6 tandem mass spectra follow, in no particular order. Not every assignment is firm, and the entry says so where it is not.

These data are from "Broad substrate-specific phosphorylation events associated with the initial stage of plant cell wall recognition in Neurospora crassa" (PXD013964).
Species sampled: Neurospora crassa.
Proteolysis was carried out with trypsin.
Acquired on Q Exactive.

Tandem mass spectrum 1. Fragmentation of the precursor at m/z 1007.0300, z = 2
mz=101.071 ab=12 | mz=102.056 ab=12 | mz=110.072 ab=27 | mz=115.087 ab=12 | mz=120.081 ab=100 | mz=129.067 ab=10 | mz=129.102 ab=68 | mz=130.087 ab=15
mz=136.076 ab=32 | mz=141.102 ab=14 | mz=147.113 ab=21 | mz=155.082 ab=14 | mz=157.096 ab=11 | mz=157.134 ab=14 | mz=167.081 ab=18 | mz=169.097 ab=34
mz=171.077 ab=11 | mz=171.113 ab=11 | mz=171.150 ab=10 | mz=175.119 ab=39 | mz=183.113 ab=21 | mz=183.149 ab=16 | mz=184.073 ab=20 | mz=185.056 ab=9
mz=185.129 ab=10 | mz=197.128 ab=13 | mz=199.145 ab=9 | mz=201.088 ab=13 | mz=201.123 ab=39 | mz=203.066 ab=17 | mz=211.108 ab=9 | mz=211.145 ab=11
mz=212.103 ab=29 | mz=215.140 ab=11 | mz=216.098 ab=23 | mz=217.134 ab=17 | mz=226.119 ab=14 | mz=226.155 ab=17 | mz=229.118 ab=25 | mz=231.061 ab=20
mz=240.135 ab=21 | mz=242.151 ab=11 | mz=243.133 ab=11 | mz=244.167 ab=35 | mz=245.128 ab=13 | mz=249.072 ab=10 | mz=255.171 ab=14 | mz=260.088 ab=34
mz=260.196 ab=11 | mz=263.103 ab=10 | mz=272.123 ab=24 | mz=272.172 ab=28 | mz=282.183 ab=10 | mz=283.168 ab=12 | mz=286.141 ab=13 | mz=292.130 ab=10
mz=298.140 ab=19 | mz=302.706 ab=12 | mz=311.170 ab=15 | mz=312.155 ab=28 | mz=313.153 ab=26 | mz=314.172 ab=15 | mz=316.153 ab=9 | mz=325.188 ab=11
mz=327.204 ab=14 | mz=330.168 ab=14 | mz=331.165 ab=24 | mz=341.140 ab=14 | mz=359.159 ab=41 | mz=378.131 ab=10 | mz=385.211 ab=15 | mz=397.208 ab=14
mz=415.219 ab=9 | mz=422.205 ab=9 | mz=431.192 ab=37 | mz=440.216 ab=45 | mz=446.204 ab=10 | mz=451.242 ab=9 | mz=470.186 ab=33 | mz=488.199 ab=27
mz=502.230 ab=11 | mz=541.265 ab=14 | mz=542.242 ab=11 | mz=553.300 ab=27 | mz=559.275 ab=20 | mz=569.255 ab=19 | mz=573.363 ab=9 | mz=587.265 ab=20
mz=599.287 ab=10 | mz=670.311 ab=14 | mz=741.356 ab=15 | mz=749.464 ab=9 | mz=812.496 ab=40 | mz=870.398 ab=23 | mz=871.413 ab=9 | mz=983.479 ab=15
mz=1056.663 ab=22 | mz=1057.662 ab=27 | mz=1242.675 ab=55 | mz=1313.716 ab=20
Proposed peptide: EVSDGVIAPGFEPAAAEILK, probability 99%
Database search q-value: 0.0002; Taxon: Neurospora crassa; Residues whose order the peaks leave open: E1-V2, D4-G5, P9-E12, P13-A15, A16-I18
Ions assigned:
- 102.056: a1
- 120.081: imm(F)
- 129.102: y1-H2O
- 130.087: y1-NH3
- 147.113: y1
- 201.123: a2
- 211.108: b2-H2O
- 226.119: internal APG
- 229.118: b2
- 240.135: internal PAA
- 260.088: internal SDG
- 260.196: y2
- 272.123: internal DGV
- 282.183: internal IAP
- 298.140: b3-H2O
- 311.170: internal PAAA
- 314.172: internal AEI
- 316.153: b3
- 359.159: internal VSDG
- 385.211: internal DGVI
- 431.192: internal PGFE
- 440.216: internal PAAAE
- 470.186: b5-H2O
- 488.199: b5
- 553.300: internal PAAAEI
- 559.275: a6
- 569.255: b6-H2O
- 573.363: y5
- 587.265: b6
- 599.287: internal PGFEPA
- 812.496: y8
- 1242.675: y12
- 1313.716: y13

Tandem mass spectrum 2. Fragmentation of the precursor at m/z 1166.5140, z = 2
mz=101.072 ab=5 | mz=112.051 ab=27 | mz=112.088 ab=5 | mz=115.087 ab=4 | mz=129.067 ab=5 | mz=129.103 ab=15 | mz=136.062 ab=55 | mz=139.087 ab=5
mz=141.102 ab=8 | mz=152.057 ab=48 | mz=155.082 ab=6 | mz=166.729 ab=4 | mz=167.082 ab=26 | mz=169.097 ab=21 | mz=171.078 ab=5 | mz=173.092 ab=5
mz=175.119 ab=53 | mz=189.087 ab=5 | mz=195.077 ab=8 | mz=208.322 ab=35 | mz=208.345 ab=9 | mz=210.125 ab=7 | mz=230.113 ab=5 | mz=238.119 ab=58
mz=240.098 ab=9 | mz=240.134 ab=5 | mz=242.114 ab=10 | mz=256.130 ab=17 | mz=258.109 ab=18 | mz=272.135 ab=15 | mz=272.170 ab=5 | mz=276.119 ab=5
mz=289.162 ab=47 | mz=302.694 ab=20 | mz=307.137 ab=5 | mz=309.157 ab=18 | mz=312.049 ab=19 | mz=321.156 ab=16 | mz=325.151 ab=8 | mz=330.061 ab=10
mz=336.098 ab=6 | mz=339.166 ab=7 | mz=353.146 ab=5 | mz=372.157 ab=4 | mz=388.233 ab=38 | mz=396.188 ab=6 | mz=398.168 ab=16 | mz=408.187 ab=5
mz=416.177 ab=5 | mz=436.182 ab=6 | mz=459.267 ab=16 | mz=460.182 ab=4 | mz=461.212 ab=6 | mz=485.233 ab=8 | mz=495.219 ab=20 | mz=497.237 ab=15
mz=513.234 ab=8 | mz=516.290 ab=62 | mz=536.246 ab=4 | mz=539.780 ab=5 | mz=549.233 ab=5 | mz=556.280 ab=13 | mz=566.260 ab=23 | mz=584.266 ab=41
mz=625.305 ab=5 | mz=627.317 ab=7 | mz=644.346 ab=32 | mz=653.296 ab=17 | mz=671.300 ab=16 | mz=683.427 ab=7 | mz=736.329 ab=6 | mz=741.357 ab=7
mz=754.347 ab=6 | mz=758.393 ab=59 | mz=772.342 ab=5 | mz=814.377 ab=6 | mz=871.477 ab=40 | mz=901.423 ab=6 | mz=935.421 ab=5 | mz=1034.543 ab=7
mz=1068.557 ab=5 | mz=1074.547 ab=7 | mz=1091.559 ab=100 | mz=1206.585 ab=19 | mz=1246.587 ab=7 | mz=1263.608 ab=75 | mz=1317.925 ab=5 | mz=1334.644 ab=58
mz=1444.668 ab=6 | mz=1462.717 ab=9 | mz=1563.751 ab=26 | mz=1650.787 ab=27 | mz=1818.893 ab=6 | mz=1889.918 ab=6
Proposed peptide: SSTAS[Phospho]PASTQAGDGYLNQGAVNR, probability 95%
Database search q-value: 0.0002; Taxon: Neurospora crassa; Residues whose order the peaks leave open: S1-T3, A4-A7
Ions assigned:
- 101.072: imm(Q)
- 112.088: imm(R-NH3)
- 129.067: internal AG
- 141.102: internal PA-CO
- 155.082: internal TA-H2O
- 169.097: internal PA
- 171.078: internal ST-H2O
- 173.092: internal TA
- 175.119: y1
- 189.087: internal ST
- 230.113: internal TQ
- 238.119: internal PAS-H2O
- 256.130: internal PAS
- 258.109: b3-H2O
- 272.135: y2-NH3
- 276.119: b3
- 289.162: y2
- 336.098: internal AS[Phospho]P
- 388.233: y3
- 416.177: b5-H3PO4
- 459.267: y4
- 485.233: internal PASTQ
- 513.234: b6-H3PO4
- 516.290: y5
- 584.266: b7-H3PO4
- 627.317: y6-NH3
- 644.346: y6
- 671.300: b8-H3PO4
- 741.357: y7-NH3
- 758.393: y7
- 772.342: b9-H3PO4
- 871.477: y8
- 901.423: y18-NH3^2
- 1034.543: y9
- 1091.559: y10
- 1206.585: y11
- 1246.587: y12-NH3
- 1263.608: y12
- 1334.644: y13
- 1462.717: y14
- 1563.751: y15
- 1650.787: y16

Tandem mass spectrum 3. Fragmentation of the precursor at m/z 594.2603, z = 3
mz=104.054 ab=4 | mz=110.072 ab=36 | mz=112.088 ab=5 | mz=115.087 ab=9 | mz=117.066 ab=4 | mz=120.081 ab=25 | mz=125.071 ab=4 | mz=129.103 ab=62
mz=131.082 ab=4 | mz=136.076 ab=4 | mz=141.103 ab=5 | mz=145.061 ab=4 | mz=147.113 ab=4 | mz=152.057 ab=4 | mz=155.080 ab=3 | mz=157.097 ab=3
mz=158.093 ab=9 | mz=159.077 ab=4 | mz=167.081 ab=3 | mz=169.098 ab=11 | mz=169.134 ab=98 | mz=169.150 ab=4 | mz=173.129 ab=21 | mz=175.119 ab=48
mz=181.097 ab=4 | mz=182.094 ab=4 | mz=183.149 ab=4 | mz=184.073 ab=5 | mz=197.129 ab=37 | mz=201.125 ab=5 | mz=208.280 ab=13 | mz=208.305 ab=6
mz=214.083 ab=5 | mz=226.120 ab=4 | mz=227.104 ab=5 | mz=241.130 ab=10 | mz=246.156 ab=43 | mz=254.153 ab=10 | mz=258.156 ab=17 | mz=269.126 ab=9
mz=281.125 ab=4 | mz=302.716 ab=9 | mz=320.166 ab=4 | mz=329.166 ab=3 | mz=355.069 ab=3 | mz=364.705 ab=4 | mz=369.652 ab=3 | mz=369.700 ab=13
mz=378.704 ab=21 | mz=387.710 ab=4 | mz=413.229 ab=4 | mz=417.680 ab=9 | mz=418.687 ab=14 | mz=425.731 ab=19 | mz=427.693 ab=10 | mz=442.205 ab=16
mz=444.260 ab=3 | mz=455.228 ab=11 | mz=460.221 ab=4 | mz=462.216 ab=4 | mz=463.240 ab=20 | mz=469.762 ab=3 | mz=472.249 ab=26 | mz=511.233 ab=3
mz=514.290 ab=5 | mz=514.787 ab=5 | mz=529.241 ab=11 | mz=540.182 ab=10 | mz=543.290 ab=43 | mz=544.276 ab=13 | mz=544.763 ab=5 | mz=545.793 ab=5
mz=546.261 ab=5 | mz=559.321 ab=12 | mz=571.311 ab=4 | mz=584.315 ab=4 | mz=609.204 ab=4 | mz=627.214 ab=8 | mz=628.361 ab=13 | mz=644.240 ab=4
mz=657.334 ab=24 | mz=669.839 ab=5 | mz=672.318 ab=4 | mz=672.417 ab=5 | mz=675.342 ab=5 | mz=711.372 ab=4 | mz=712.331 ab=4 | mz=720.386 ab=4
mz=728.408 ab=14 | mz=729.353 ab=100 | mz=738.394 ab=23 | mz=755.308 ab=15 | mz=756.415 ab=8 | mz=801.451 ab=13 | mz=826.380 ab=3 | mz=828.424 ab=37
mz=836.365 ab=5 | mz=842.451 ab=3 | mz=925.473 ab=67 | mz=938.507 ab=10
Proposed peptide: SGS[Phospho]MSQNAHEIAEALR, probability 75% / S[Phospho]GSMSQNAHEIAEALR, probability 10% / SGSMS[Phospho]QNAHEIAEALR, probability 5%
Too few site-determining ions to place the modification firmly.
Taxon: Neurospora crassa
Ions assigned (best match):
- 104.054: imm(M)
- 110.072: imm(H)
- 112.088: imm(R-NH3)
- 117.066: a2
- 145.061: b2
- 158.093: y1-NH3
- 175.119: y1
- 214.083: b3-H3PO4
- 469.762: y8^2
- 559.321: y5
- 669.839: y12^2
- 672.417: y6
- 801.451: y7
- 938.507: y8

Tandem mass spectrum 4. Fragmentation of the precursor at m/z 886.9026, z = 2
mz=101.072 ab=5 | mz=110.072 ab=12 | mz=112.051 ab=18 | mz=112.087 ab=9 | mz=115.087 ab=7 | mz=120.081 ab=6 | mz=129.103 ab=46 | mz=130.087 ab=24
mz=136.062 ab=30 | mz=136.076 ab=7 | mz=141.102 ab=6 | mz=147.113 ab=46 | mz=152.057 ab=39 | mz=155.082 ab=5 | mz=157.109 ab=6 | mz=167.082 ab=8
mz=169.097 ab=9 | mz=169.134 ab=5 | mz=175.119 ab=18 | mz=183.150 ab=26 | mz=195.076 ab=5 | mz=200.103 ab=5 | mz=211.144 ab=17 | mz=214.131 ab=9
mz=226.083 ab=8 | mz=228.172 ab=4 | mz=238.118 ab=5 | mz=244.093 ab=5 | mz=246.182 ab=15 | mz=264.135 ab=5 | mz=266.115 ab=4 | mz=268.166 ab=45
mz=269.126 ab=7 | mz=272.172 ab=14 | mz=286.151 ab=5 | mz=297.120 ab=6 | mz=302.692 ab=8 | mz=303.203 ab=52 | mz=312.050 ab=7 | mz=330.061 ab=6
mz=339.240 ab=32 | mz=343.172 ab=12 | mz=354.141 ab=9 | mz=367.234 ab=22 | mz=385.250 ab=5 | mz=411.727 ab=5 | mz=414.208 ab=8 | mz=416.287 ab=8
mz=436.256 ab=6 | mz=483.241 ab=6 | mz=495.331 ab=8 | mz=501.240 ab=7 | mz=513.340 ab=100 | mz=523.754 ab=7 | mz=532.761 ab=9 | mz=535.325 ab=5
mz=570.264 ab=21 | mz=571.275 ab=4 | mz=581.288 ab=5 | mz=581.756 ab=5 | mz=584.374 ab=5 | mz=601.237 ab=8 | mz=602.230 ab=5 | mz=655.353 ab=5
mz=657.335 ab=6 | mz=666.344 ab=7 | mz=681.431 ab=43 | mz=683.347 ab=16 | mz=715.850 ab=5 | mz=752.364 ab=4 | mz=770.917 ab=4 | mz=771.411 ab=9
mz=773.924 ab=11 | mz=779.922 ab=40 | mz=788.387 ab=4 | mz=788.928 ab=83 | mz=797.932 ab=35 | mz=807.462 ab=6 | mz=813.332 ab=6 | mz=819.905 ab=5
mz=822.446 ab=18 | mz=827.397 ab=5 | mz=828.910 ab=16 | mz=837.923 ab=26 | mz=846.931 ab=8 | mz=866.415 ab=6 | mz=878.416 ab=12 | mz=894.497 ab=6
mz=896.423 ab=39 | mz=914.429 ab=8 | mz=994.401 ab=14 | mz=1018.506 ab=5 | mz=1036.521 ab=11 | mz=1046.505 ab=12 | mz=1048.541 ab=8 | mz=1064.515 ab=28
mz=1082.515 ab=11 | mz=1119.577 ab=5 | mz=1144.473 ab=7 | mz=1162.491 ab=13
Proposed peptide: RGEASS[Phospho]ISGS[Phospho]PAPLGVK, probability 80% / RGEAS[Phospho]SISGS[Phospho]PAPLGVK, probability 5% / RGEASSIS[Phospho]GS[Phospho]PAPLGVK, probability 5%
Too few site-determining ions to place the modification firmly.
Taxon: Neurospora crassa
Ions assigned (best match):
- 112.087: imm(R-NH3)
- 129.103: y1-H2O
- 130.087: y1-NH3
- 147.113: y1
- 214.131: b2
- 228.172: y2-H2O
- 246.182: y2
- 268.166: internal PLG
- 303.203: y3
- 343.172: b3
- 367.234: internal PLGV
- 414.208: b4
- 416.287: y4
- 436.256: internal PAPLG
- 501.240: b5
- 513.340: y5
- 535.325: internal PAPLGV
- 570.264: b6-H3PO4
- 581.756: b12-H3PO4^2
- 584.374: y6
- 681.431: y7
- 683.347: b7-H3PO4
- 807.462: y9-H3PO4
- 827.397: b9-H3PO4
- 837.923: precursor-H3PO4^2
- 894.497: y10-H3PO4
- 994.401: b10-H3PO4
- 1162.491: b12-H3PO4

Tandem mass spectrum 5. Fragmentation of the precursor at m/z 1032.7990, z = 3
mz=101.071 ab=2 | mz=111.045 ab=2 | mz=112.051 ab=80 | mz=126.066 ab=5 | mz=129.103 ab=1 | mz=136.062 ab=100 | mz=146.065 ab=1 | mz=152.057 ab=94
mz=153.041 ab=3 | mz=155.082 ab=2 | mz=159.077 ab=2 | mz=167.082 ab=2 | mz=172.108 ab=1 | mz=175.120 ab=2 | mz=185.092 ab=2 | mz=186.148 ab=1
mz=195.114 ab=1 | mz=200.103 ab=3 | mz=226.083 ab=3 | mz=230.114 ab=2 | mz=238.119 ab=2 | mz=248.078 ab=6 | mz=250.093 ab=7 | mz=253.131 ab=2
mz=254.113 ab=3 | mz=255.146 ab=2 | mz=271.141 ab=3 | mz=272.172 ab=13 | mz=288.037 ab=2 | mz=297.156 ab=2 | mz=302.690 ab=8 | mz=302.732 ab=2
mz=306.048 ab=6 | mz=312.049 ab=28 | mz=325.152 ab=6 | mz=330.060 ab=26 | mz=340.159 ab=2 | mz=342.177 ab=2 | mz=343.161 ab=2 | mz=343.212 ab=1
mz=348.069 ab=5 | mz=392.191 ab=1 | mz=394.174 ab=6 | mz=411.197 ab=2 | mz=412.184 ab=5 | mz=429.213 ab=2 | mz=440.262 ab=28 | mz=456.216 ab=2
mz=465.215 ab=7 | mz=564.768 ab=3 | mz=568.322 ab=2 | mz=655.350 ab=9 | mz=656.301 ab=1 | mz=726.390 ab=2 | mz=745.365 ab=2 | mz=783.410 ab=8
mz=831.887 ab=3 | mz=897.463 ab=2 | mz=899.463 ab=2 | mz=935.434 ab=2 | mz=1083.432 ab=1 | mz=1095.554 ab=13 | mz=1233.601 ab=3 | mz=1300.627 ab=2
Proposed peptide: QAAASASSATTQAATPSASSSS[Phospho]PTNGASQPAPR, probability 25% / QAAASAS[Phospho]SATTQAATPSASSSSPTNGASQPAPR, probability 15% / QAAASASS[Phospho]ATTQAATPSASSSSPTNGASQPAPR, probability 10% / QAAASASSATTQAAT[Phospho]PSASSSSPTNGASQPAPR, probability 5%
Too few site-determining ions to place the modification firmly.
Ions assigned (best match):
- 101.071: a1
- 172.108: y3^2
- 175.120: y1
- 200.103: b2
- 230.114: internal AAS
- 253.131: b3-H2O
- 254.113: b3-NH3
- 255.146: y2-NH3
- 271.141: b3
- 272.172: y2
- 297.156: internal QPA
- 325.152: b4-NH3
- 342.177: b4
- 343.161: internal PSAS
- 343.212: y3
- 411.197: b5-H2O
- 412.184: b5-NH3
- 429.213: b5
- 440.262: y4
- 568.322: y5
- 655.350: y6
- 656.301: b8-H2O
- 726.390: y7
- 783.410: y8
- 897.463: y9
- 1095.554: y11
- 1300.627: b15-H2O

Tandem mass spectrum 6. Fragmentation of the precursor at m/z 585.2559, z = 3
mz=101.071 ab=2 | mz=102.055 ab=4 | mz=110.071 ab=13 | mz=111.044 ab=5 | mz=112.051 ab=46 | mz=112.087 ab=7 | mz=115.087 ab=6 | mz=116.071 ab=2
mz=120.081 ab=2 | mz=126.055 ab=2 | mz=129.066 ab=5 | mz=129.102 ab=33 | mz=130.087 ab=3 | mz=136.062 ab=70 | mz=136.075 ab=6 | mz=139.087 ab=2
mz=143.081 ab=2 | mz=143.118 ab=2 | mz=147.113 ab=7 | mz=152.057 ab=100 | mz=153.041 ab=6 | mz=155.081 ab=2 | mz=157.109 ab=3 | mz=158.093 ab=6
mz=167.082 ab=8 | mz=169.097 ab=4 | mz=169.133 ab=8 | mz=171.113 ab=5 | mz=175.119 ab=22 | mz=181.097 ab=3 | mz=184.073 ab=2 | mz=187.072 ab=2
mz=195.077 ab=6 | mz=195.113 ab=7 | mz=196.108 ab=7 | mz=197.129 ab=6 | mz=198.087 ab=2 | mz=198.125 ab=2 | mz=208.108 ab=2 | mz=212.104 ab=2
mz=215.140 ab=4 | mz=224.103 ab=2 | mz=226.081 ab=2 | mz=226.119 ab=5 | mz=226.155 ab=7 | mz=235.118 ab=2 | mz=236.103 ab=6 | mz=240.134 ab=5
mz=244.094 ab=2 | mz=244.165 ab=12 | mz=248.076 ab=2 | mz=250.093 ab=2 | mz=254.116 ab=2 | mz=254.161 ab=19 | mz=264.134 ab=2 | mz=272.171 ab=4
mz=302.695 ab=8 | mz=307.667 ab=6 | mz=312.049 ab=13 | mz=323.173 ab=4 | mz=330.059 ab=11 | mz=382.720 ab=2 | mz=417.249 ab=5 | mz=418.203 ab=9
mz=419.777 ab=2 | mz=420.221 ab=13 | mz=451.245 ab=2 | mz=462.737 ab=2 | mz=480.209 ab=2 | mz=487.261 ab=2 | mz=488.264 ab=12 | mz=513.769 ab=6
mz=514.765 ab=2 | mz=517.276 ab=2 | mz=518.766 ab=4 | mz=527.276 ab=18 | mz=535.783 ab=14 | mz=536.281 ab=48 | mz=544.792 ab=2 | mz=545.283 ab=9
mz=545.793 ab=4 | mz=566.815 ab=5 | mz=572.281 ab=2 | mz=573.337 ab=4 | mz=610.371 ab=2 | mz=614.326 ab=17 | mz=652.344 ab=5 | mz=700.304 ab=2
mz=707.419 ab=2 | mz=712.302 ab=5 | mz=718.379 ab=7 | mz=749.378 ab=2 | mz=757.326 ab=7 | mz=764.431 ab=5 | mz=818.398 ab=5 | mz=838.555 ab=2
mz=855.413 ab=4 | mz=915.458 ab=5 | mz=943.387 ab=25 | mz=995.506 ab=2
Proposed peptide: REEGGGGGGADVPVS[Phospho]SSR, probability 45% / REEGGGGGGADVPVSSS[Phospho]R, probability 25% / REEGGGGGGADVPVSS[Phospho]SR, probability 20%
Too few site-determining ions to place the modification firmly.
Taxon: Neurospora crassa
Ions assigned (best match):
- 102.055: imm(E)
- 112.087: imm(R-NH3)
- 157.109: y1-H2O
- 158.093: y1-NH3
- 175.119: y1
- 307.667: y6-H3PO4^2
- 418.203: y4-H3PO4
- 517.276: y5-H3PO4
- 614.326: y6-H3PO4
- 700.304: b8
- 712.302: y6
- 757.326: b9
- 943.387: b11